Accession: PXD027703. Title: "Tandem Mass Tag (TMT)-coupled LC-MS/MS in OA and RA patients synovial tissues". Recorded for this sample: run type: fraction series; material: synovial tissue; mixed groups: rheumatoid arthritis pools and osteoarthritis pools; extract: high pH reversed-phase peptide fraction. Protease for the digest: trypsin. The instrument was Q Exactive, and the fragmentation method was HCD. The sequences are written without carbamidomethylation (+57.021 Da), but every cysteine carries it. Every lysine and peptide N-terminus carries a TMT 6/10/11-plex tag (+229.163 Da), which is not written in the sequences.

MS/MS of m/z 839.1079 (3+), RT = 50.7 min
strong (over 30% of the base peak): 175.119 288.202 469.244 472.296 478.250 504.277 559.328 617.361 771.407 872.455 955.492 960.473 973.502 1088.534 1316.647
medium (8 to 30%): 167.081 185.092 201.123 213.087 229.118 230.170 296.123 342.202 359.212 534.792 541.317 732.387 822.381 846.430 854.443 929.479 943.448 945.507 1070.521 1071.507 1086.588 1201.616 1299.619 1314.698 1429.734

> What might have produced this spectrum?
EISPDTTLLDLQNNDISELR - 99%

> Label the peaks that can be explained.
- int SP-H2O, 167.081
- y1, 175.119
- int SP, 185.092
- int IS, 201.123
- int PD, 213.087
- int LD, 229.118
- cleaved tag, 230.170
- y2, 288.202
- int LLD, 342.202
- b1, 359.212
- b2, 472.296
- y4, 504.277
- b3-H2O, 541.317
- b3, 559.328
- y5, 617.361
- y6, 732.387
- b5, 771.407
- y7, 846.430
- b6-H2O, 854.443
- b6, 872.455
- y8-NH3, 943.448
- a7, 945.507
- b7-H2O, 955.492
- y8, 960.473
- b7, 973.502
- y9-H2O, 1070.521
- y9-NH3, 1071.507
- b8, 1086.588
- y9, 1088.534
- y10, 1201.616
- y11-NH3, 1299.619
- b10, 1314.698
- y11, 1316.647
- y12, 1429.734